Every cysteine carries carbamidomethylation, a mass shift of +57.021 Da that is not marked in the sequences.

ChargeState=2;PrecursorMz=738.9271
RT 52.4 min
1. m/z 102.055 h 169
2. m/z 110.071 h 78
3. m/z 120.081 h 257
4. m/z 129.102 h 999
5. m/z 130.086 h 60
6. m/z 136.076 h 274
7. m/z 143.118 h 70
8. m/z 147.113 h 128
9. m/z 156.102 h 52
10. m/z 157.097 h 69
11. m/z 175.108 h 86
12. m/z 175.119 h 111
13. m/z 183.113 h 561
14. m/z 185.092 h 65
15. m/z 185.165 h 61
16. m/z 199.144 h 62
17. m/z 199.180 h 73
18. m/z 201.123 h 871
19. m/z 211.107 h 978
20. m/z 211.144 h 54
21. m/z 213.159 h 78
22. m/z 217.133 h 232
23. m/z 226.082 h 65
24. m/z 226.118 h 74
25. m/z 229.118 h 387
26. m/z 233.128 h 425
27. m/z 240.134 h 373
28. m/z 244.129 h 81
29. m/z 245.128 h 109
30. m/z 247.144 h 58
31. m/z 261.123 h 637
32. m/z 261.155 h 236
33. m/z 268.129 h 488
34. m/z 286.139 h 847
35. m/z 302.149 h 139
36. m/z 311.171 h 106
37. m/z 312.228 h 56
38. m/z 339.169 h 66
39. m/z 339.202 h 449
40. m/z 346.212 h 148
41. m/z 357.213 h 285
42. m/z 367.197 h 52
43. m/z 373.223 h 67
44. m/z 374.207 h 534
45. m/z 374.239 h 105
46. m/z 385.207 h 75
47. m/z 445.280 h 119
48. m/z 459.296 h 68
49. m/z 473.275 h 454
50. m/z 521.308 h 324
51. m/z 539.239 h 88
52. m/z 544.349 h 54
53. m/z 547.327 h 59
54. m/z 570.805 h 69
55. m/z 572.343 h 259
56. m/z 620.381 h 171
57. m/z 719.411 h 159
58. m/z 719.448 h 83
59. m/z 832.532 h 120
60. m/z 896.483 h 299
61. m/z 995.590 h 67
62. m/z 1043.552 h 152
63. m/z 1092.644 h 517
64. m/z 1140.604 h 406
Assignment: Q[Deamidated]VGVPYIVVFLNK (confidence 99%)
PTMs: deamidation on Q1
Calculated monoisotopic mass: 1475.8388 Da
Precursor mass error: +0.6 ppm
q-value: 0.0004
Precursor neutral mass: 1475.840 Da
Order not shown by the fragments: Q1-V2
Marked peaks: 129.102 = y1-H2O; 211.107 = b2-H2O; 201.123 = a2; 286.139 = b3; 261.123 = internal-PY; 374.207 = internal-PYI; 1092.644 = y9; 268.129 = b3-H2O; 473.275 = internal-VPYI; 233.128 = internal-PY-CO; 229.118 = b2; 521.308 = y4; 357.213 = y3-NH3; 136.076 = imm(Y); 572.343 = internal-PYIVV; 120.081 = imm(F); 261.155 = y2; 620.381 = y5; 102.055 = a1; 719.411 = internal-PYIVVF; 346.212 = internal-VVF; 147.113 = y1; 832.532 = y7; 374.239 = y3; 719.448 = y6; 244.129 = y2-NH3; 213.159 = internal-IV; 385.207 = b4; 157.097 = internal-VG; 459.296 = internal-IVVF; 995.590 = y8; 199.144 = internal-VV; 185.165 = internal-IV-CO; 130.086 = y1-NH3; 247.144 = internal-VF; 312.228 = internal-IVV; 367.197 = b4-H2O

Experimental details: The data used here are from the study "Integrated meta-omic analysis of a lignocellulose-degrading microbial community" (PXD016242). Sample details: organism: SEM1b microbial consortium (Ruminiclostridium thermocellum, Coprothermobacter proteolyticus, Methanothermobacter thermautotrophicus and others); material: cells from culture; medium: spruce cellulose medium; time: 13 h. The peptides result from digestion with trypsin. The instrument in this experiment was Q Exactive; ions were fragmented by HCD.